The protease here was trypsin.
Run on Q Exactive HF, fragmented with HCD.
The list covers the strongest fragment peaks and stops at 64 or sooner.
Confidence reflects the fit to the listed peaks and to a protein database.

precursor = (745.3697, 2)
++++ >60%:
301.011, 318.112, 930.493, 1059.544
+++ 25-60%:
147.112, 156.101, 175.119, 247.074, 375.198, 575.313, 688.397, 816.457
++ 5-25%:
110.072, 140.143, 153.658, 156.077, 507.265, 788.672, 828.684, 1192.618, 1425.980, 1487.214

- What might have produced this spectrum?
  #1 MDALENQLK(+72.02)EAR (0.90)

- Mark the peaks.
  y1 = 175.12, b2 = 247.07, b3 = 318.11, y3 = 375.20, y4 = 575.31, y5 = 688.40, y6 = 816.46, y7 = 930.49, y8 = 1059.54

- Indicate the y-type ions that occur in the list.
  y1, y3, y4, y5, y6, y7 and y8.